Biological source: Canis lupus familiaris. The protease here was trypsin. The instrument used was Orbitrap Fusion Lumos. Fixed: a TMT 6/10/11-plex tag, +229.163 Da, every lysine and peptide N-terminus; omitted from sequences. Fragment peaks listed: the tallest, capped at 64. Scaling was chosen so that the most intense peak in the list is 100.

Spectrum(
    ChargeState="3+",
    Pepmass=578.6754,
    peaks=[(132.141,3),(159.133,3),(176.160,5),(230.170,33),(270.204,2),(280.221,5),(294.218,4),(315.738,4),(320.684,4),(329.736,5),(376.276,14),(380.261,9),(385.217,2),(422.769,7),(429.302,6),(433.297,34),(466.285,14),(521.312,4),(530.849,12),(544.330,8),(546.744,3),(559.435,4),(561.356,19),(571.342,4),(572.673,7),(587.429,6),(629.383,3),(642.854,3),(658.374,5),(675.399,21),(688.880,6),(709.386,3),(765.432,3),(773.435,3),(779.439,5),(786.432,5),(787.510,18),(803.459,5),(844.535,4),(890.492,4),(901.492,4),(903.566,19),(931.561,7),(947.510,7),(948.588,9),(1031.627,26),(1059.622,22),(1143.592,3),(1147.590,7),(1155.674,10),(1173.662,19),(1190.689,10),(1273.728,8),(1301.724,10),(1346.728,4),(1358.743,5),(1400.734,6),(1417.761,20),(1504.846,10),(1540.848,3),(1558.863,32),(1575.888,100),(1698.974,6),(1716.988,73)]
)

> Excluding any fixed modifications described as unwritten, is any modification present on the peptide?
Negative.

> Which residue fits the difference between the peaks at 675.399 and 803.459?
The gap is 128.060, which matches glutamine (Q), residue mass 128.059.

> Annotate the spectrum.
y1 376.276, y2 433.297, y3 561.356, y4 675.399, y5 803.459, y6 890.492, y7 947.510, y9 1147.590, b1 587.429, b1++ 294.218, b2++ 329.736, b3 787.510, b4 844.535, b4++ 422.769, b5 931.561, b5++ 466.285, b6 1059.622, b7 1173.662, b8 1301.724, b9 1358.743, y3-NH3 544.330, y4-NH3 658.374, y5-NH3 786.432, b6-H2O++ 521.312, b8-NH3++ 642.854, a1 559.435, a5 903.566, a6 1031.627, a8 1273.728, prec-H2O+++ 572.673, whole tag 230.170

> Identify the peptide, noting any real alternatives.
KAEGSQNQGK
How sure: confident, 99%
Competing matches: none

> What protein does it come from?
Ribosome-binding protein 1 (RRBP1, Q28298), residues 471 to 480.

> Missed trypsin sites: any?
The count is 1, after K1.

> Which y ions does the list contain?
y1, y2, y3, y4, y5, y6, y7 and y9.